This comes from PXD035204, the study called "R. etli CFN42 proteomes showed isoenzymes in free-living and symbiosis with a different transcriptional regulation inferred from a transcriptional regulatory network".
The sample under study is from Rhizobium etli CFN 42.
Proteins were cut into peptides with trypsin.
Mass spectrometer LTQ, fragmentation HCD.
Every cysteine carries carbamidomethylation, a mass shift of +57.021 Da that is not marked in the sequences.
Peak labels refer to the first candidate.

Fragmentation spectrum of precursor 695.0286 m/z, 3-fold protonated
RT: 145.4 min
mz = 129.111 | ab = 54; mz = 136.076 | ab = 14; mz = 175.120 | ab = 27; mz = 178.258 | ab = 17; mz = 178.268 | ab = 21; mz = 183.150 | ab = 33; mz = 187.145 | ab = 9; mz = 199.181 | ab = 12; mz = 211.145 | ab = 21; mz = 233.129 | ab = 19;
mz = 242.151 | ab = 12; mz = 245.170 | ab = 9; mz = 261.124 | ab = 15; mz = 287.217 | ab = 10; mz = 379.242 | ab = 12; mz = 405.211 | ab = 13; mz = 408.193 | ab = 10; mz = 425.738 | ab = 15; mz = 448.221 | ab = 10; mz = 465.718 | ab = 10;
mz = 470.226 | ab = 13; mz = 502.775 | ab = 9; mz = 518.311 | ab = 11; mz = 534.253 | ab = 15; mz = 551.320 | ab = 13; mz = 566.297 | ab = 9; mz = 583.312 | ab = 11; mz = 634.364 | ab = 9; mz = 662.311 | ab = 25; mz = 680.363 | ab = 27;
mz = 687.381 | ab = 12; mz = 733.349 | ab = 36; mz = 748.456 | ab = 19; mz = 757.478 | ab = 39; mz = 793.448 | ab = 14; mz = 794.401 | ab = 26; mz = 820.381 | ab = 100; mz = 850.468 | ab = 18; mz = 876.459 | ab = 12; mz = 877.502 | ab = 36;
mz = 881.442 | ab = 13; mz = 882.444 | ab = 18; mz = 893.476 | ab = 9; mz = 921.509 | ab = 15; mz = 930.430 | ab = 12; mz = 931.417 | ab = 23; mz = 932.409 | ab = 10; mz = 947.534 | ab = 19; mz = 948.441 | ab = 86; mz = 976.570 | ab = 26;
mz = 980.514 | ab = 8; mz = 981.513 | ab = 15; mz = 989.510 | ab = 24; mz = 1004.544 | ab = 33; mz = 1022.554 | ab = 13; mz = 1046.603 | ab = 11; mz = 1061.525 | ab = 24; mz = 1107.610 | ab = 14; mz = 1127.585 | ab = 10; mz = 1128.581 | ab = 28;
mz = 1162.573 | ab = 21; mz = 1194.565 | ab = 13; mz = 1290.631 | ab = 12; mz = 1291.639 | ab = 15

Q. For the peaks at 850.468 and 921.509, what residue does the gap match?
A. Gap 71.041: alanine (A), residue mass 71.037.

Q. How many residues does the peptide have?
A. Number of residues: 20.

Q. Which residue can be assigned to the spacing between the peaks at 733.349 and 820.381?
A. The separation is 87.032, consistent with serine (S) at residue mass 87.032.

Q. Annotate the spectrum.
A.
m/z 175.120: y1+
m/z 405.211: y3+
m/z 534.253: y4+
m/z 662.311: y5+
m/z 733.349: y6+
m/z 820.381: y7+
m/z 948.441: y8+
m/z 1061.525: y9+
m/z 1162.573: y10+
m/z 1290.631: y12+
m/z 211.145: b2+
m/z 551.320: b6+
m/z 680.363: b7+
m/z 793.448: b8+
m/z 850.468: b9+
m/z 921.509: b10+
m/z 1022.554: b11+
m/z 930.430: y8-H2O+
m/z 931.417: y8-NH3+
m/z 465.718: y8-H2O++
m/z 1004.544: b11-H2O+
m/z 183.150: a2+
m/z 242.151: int LQ
m/z 470.226: int PTAAE
m/z 583.312: int PTAAEL
m/z 1291.639: y12+ isotope

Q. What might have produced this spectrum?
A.
  PLPTAAELGATLQSAQETER: 0.99

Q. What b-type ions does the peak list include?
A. b2, b6, b7, b8, b9, b10 and b11.

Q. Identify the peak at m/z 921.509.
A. The peak at m/z 921.509 is assigned to b10+, which represents the first 10 residues (PLPTAAELGA), charge 1+.